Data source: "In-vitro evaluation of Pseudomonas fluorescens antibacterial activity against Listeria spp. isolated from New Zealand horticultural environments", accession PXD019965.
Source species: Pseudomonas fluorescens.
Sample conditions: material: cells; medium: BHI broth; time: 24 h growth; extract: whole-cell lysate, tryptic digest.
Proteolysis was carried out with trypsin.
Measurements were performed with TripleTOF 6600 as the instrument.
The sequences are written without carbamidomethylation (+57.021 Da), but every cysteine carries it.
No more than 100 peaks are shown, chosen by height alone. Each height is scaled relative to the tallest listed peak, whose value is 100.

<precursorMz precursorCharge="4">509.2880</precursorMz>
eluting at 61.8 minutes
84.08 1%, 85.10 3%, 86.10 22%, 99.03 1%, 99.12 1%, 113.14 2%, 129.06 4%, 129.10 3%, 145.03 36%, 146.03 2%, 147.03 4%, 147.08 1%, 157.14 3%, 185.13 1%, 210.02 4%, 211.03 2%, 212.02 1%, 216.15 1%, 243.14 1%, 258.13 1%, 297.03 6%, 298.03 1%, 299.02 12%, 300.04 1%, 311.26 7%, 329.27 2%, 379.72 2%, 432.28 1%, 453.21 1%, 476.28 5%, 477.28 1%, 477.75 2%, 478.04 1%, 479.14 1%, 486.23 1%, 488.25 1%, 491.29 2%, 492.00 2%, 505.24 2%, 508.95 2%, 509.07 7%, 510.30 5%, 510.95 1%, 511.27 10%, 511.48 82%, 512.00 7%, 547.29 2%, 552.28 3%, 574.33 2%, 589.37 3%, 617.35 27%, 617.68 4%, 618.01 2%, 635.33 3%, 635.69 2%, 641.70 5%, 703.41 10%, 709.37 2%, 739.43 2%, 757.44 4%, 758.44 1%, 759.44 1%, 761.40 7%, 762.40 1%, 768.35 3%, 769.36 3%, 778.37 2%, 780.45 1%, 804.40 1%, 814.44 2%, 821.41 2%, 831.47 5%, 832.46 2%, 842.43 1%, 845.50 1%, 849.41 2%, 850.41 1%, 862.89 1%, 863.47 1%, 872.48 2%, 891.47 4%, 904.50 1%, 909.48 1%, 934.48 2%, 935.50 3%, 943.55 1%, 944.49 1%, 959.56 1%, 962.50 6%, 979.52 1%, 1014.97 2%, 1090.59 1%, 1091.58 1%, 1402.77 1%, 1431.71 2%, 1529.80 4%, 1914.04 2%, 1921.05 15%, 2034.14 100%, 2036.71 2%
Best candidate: LAEIREYSIKQNLTTVR
How sure: about even, 50%
Alternative assignments: IAEIREYSIKQNLTTVR (about even, 50%)
The I/L forms fit the peaks equally well.
Peak assignments for the first candidate:
2034.14,parent
617.35,y15^3+
86.10,immonium L/I
1921.05,y16
703.41,y6
962.50,b8
831.47,y7
476.28,y4
157.14,a2
589.37,y5
574.33,y14^3+
814.44,y7-NH3
872.48,b15-NH3^2+
185.13,b2
477.28,y4 13C
959.56,y8
944.49,b8-H2O